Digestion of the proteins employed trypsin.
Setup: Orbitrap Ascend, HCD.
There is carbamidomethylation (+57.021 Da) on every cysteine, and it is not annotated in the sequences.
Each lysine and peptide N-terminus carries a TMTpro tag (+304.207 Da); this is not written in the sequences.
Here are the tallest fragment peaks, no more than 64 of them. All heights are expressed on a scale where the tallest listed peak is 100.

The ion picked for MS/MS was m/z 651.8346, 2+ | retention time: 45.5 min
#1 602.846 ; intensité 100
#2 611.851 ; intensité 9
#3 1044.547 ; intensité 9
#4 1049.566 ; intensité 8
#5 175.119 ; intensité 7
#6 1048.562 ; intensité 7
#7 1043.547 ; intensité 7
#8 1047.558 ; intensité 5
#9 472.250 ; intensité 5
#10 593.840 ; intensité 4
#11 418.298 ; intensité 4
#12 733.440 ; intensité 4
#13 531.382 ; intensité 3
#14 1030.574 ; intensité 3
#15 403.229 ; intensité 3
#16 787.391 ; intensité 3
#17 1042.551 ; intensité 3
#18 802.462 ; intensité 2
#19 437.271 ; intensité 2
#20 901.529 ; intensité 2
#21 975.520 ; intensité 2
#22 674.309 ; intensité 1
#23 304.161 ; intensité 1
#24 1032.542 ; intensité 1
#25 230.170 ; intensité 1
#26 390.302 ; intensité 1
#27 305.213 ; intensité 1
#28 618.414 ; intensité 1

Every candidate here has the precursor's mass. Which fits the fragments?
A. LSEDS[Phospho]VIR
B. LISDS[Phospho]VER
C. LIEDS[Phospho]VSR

B

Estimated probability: 0.99
Matched peaks: 175.119: y1; 304.161: y2; 305.213: whole tag; 390.302: a1; 403.229: y3; 418.298: b1; 472.250: y4-H3PO4; 531.382: b2; 602.846: p-H3PO4++; 618.414: b3; 674.309: y6-H3PO4; 733.440: b4; 787.391: y7-H3PO4; 802.462: b5-H3PO4; 901.529: b6-H3PO4; 1030.574: b7-H3PO4